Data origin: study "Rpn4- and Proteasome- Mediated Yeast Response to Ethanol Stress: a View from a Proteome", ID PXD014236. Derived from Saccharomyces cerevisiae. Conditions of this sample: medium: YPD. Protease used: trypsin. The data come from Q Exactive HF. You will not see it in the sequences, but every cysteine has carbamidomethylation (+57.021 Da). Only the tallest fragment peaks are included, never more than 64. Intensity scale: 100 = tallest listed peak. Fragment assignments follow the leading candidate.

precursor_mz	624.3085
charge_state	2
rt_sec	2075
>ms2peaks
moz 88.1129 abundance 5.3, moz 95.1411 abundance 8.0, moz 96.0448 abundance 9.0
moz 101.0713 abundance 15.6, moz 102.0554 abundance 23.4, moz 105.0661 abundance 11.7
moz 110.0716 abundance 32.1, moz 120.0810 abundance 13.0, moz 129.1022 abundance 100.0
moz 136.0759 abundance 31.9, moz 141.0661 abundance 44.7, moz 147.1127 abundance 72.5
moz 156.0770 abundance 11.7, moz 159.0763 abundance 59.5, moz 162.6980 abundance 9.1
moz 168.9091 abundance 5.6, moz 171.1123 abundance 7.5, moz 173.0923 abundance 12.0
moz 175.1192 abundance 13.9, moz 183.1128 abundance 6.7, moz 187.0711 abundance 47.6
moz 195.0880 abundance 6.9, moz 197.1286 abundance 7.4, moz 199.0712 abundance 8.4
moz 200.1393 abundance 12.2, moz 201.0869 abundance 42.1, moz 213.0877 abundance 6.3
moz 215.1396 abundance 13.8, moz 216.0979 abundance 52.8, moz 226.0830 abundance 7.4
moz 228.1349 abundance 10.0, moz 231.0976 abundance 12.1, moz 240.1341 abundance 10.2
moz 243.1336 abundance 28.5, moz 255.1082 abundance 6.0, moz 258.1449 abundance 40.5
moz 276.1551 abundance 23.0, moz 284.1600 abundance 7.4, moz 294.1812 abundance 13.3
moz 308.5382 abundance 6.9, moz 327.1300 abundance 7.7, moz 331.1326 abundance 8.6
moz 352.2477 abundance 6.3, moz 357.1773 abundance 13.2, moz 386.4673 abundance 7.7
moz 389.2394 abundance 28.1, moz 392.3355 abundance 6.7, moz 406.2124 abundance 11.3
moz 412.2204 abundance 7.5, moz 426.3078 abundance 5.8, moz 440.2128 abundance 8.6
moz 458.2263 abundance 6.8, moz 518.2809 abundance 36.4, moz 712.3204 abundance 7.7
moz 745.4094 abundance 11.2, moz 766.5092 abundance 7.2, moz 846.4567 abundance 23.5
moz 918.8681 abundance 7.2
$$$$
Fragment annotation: 147.1127 y1 +K; 276.1551 y2 +E; 389.2394 y3 +I; 518.2809 y4 +E; 745.4094 y6 +NI; 846.4567 y7 +T; 187.0711 b2 +GE; 129.1022 y1-18; 258.1449 y2-18; 712.3204 b7-18; 159.0763 a2; 357.1773 internal NIE; 458.2263 internal TNIE; 101.0713 imm. Q; 102.0554 imm. E
Best candidate: GESQTNIEIEK 0.99
Modified residues: none
Theoretical neutral mass: 1246.6041 Da
Mass error: -1.3 ppm
Cleavages seen: 7 of 10
Source protein: T-complex protein 1 subunit gamma (CCT3, P39077)
Protein positions: 255-265
Residues whose order the peaks leave open: G1-E2, S3-Q4, N6-I7